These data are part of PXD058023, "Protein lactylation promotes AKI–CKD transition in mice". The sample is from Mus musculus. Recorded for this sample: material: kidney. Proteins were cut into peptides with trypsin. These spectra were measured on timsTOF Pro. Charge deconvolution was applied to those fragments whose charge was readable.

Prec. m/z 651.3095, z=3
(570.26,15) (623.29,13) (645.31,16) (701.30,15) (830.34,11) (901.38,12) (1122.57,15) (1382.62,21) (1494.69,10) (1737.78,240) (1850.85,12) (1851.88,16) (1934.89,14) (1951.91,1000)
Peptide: TIDQIHK(+86.04)EAEMEEHR [85%]
PTMs: hydroxyisobutyrylation on K7
Chemical formula: C81H130N24O30S
Mass error: -2.0 ppm
Intensity explained: 94%
Bond coverage: 7 of 14
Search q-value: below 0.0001
Protein match: Eukaryotic translation initiation factor 4 gamma 1 (Eif4g1, Q6NZJ6)
Protein positions: 1005-1019
Taxon: Mus musculus
Residues whose order the peaks leave open: D3-Q4, I5-E8, E12-R15
What each peak is: 570.26 y4+; 701.30 y5+; 830.34 y6+; 901.38 y7+; 1122.57 b9+; 1494.69 y11+; 1737.78 y13+; 1850.85 y14+; 1951.91 parent+